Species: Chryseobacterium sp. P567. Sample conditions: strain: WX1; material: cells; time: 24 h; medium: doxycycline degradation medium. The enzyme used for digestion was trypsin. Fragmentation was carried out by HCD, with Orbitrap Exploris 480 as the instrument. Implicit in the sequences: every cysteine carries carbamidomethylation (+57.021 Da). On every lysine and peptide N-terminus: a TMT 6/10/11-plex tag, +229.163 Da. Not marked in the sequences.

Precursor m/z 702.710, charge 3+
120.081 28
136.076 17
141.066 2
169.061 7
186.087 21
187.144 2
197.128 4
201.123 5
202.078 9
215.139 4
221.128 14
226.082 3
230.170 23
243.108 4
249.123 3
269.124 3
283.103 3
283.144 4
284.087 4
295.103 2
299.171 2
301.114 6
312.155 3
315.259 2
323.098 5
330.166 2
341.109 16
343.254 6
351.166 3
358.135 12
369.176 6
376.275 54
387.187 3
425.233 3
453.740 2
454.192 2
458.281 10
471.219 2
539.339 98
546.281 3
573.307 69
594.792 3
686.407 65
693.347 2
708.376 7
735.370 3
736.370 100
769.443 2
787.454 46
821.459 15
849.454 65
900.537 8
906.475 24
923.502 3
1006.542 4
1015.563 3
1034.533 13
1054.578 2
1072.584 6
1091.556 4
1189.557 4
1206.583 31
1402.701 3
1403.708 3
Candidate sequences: {"LDDYIGQGDLTFYK": "99%"}
Elemental formula: C92[13C]8H150N18[15N]2O29
Share of listed intensity explained: 89%
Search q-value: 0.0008
Precursor neutral mass: 2105.108 Da
Fragment assignments: {"F immonium": 120.081, "Y immonium": 136.076, "int GQ": 186.087, "int LT-CO": 187.144, "int LT-H2O": 197.128, "int LT": 215.139, "int TF-CO": 221.128, "whole tag": 230.170, "int GQG": 243.108, "int TF": 249.123, "int IGQ": 299.171, "int QGD": 301.114, "int DLT-H2O": 312.155, "a1": 315.259, "int DLT": 330.166, "b1": 343.254, "int GQGD": 358.135, "y1": 376.275, "int GDLT": 387.187, "b2": 458.281, "y2": 539.339, "b3": 573.307, "y3": 686.407, "a4": 708.376, "b4": 736.370, "y4-H2O": 769.443, "y4": 787.454, "a5": 821.459, "b5": 849.454, "y5": 900.537, "b6": 906.475, "a7": 1006.542, "y6": 1015.563, "b7": 1034.533, "y7-H2O": 1054.578, "y7": 1072.584, "b8": 1091.556, "b9-NH3": 1189.557, "b9": 1206.583, "b11-H2O": 1402.701, "b11-H2O isotope": 1403.708}